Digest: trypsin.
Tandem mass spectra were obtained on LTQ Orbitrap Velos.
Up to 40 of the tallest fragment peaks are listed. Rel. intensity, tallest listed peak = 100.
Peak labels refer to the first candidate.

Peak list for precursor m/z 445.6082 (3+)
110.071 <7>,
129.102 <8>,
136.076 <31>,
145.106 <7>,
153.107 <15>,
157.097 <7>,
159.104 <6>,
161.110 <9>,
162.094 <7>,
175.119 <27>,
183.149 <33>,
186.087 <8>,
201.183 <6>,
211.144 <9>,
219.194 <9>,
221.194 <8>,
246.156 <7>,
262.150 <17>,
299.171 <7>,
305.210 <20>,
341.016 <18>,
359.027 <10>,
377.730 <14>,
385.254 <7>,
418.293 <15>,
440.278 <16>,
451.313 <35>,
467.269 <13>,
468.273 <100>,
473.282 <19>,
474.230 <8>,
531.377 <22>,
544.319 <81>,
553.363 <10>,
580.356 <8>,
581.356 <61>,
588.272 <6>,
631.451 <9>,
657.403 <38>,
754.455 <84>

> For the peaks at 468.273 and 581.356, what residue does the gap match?
For a gap of 113.083, the match is leucine or isoleucine (L/I), with residue mass 113.084.

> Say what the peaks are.
y_1 175.119, y_2 246.156, y_4 473.282, y_5 544.319, y_6 657.403, y_7 754.455, y_7++ 377.730, b_1 468.273, b_2 581.356, a_1 440.278, a_2 553.363, LP-CO internal 183.149, AN internal 186.087, LP internal 211.144, IAN internal 299.171, Imm-Y 136.076, intact tag 305.210

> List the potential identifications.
{"[+304.2054]-YLPIANIAR": "99%"}

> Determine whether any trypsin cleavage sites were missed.
None.